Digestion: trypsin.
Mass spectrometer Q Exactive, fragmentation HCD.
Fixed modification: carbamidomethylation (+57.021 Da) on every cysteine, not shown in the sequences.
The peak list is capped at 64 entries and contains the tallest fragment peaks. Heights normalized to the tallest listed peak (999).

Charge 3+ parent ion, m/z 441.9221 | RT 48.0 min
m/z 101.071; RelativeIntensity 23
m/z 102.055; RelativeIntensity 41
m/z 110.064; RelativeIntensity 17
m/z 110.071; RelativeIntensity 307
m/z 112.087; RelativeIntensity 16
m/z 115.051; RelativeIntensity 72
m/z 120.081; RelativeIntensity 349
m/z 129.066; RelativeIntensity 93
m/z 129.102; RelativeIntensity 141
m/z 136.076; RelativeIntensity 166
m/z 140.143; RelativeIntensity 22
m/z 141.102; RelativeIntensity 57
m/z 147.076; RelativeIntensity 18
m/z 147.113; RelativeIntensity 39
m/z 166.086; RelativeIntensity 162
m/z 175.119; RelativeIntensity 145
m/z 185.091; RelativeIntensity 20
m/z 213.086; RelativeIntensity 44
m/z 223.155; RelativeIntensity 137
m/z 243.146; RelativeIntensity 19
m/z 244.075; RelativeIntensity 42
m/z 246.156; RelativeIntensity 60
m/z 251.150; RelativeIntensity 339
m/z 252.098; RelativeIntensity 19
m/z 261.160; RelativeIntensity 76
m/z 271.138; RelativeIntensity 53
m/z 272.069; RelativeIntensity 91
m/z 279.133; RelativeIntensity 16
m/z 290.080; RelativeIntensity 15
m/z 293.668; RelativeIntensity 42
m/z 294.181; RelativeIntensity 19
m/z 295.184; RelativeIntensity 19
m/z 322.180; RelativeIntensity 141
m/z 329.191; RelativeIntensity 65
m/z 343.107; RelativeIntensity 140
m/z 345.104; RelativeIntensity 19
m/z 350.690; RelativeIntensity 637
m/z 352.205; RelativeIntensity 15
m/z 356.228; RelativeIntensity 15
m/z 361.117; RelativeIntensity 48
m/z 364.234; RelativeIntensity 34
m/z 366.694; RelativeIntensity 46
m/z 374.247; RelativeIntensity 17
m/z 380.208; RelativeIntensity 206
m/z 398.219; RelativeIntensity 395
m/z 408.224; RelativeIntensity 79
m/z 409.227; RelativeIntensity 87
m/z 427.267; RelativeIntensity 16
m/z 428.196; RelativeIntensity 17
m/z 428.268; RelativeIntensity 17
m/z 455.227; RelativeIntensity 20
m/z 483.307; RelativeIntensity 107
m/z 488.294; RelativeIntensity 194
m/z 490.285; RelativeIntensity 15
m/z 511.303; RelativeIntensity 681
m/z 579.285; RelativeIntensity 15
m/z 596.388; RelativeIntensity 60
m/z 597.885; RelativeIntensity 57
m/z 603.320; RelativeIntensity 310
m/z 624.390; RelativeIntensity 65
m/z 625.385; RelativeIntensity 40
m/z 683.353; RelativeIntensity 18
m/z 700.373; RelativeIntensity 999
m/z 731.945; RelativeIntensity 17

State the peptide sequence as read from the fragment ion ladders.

The precursor at m/z 441.9221, charge 3+, has a neutral mass of 1322.744 Da.

Beginning at water plus a proton (19.018), read the y ions from the C-terminus:
y1 175.119: +156.101 = R
y2 246.156: +71.037 = A
y 488.294: +242.138 = a gap consistent with E + L/I, or K + N
y 603.320: +115.026 = D
y 700.373: +97.053 = P
From the last y ion to the whole peptide (MH+): 623.38 = an unassigned stretch

From the N-terminus, the b series, with one proton (1.007) as its origin:
b2 251.150: +250.143 = a gap consistent with H + L/I
b3 398.219: +147.069 = F
b4 511.303: +113.084 = L/I
b5 624.390: +113.087 = L/I

Sequence with mass gaps: [250.143 Da]FLLPD[242.138 Da]AR. Read L as L or I.

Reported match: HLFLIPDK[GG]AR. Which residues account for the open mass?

Gap 250.143 -> HL (250.143)
Gap 242.138 -> K[GG] (242.138)
The whole peptide comes to 1322.746 Da, against 1322.744 measured.

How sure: near certain
Annotated peaks: y1+ 175.119 | y2+ 246.156 | y3+ 488.294 | y4+ 603.320 | y5+ 700.373 | y5++ 350.690 | b2+ 251.150 | b3+ 398.219 | b4+ 511.303 | b5+ 624.390 | y5-NH3+ 683.353 | b3-H2O+ 380.208 | a2+ 223.155 | a4+ 483.307 | a5+ 596.388 | internal PD-CO 185.091 | internal PD 213.086 | internal LF 261.160 | internal LFL 374.247 | internal PDK[GG] 455.227 | imm. H 110.071 | imm. R-NH3 112.087 | imm. F 120.081